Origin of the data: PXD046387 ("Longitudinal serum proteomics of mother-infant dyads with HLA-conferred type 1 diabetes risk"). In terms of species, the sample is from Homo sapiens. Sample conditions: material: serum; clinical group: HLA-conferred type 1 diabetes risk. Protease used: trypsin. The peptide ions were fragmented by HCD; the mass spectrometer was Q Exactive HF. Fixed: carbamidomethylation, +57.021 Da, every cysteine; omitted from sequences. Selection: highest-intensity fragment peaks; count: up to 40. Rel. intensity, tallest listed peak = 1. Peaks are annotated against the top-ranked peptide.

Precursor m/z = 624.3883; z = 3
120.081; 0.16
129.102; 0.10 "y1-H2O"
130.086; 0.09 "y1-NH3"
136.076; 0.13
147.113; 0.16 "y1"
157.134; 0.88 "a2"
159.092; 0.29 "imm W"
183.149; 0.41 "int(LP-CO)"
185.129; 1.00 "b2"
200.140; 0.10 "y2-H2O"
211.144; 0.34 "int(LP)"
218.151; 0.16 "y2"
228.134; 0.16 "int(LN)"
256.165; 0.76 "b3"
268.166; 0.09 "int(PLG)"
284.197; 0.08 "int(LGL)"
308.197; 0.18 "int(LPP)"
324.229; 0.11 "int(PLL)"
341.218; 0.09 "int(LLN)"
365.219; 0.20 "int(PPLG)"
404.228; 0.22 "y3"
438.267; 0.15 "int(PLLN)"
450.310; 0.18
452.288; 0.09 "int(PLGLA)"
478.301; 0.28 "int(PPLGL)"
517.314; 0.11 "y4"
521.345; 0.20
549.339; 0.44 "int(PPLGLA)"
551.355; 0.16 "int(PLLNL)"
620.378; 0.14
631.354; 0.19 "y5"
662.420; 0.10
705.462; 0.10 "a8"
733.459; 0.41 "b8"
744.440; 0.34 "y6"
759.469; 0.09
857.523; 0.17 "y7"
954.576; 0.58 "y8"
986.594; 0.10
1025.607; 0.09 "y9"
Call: ALALPPLGLAPLLNLWAK
ID confidence: secure
Mods: none; Elemental formula: C92H151N21O20; Explained intensity: 89%; Source protein: Sex hormone-binding globulin (SHBG, P04278); Organism: Homo sapiens; Order not shown by the fragments: A1-L2, L4-G8